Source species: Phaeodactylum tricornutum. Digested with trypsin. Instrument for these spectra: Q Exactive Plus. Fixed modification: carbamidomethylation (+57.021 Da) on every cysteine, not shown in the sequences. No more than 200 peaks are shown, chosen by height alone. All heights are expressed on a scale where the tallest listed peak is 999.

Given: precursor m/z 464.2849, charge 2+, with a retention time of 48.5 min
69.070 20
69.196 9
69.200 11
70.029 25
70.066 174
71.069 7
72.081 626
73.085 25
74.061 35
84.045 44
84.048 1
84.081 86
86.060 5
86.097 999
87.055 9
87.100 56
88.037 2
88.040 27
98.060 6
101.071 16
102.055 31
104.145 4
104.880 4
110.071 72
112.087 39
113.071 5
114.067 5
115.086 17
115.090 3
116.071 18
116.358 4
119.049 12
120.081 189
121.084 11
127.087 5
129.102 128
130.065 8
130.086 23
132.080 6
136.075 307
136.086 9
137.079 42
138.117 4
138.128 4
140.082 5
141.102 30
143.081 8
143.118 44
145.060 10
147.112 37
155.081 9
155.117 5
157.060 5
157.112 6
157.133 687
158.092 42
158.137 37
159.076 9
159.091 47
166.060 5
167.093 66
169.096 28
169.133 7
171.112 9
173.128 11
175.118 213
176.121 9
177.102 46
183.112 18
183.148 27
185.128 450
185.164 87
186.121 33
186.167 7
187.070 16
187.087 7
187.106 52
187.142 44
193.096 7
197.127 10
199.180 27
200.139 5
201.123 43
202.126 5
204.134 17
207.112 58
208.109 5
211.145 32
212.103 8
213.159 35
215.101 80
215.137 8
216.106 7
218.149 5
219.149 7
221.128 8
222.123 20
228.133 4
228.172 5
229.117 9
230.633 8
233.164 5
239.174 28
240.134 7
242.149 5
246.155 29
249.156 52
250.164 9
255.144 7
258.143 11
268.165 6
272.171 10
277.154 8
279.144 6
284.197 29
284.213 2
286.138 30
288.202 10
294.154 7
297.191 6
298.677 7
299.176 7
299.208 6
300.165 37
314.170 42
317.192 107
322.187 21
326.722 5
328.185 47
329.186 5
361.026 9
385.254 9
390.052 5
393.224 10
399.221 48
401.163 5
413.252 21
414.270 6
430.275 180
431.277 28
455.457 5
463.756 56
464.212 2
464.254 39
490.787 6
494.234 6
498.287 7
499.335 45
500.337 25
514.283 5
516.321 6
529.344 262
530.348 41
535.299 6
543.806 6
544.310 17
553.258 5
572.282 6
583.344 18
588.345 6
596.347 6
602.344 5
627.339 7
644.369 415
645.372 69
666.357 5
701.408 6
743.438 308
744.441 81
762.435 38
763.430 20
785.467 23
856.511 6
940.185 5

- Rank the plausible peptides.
    ALVDVLAAR | very high, 99%

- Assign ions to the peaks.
  175.118 (y1+), 246.155 (y2+), 317.192 (y3+), 430.275 (y4+), 529.344 (y5+), 644.369 (y6+), 743.438 (y7+), 185.128 (b2+), 284.197 (b3+), 399.221 (b4+), 498.287 (b5+), 158.092 (y1-NH3+), 300.165 (y3-NH3+), 413.252 (y4-NH3+), 627.339 (y6-NH3+), 157.133 (a2+), 115.086 (AA-CO internal), 143.081 (AA internal), 185.164 (LV-CO internal), 187.106 (VD-CO internal), 213.159 (LV internal), 215.101 (VD internal), 314.170 (VDV internal), 328.185 (LVD internal), 72.081 (V immonium), 86.097 (L/I immonium), 88.040 (D immonium), 112.087 (R-NH3 immonium), 73.085 (V immonium iso1), 87.100 (L/I immonium iso1), 158.137 (a2+ iso1), 176.121 (y1+ iso1), 186.167 (LV-CO internal iso1), 216.106 (VD internal iso1), 329.186 (LVD internal iso1), 431.277 (y4+ iso1), 530.348 (y5+ iso1), 645.372 (y6+ iso1), 744.441 (y7+ iso1)